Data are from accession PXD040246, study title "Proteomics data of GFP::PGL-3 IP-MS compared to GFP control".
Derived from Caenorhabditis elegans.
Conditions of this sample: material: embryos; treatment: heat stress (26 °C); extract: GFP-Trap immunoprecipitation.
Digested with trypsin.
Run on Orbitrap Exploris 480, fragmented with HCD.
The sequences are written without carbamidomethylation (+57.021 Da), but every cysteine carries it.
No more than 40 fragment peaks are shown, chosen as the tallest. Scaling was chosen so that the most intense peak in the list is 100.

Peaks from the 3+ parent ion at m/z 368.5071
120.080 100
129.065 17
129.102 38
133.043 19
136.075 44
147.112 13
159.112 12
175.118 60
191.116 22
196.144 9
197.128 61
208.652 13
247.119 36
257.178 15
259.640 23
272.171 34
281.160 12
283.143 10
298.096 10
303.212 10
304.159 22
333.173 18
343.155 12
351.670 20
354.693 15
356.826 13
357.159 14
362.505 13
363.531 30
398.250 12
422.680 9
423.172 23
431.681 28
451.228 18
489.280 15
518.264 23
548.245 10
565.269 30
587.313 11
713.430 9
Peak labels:
mz,ion
175.118,y1
304.159,y2
451.228,y3
565.269,y4
283.143,y4²⁺
351.670,y5²⁺
431.681,y6²⁺
548.245,y4-NH3
343.155,y5-NH3²⁺
422.680,y6-H2O²⁺
423.172,y6-NH3²⁺
362.505,parent-H2O³⁺
120.080,imm F
133.043,imm C(cam)
Top candidate: QICHNFER - very high
Chemical formula: C46H70N16O14S | Theoretical neutral mass: 1102.4978 Da | Share of listed intensity explained: 42% | Bond coverage: 6 of 7 | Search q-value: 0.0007 | Protein: Pharynx and intestine in excess protein 1 (pie-1, Q94131) | Location: 188-195 | Taxon: Caenorhabditis elegans | Precursor neutral mass: 1102.499 Da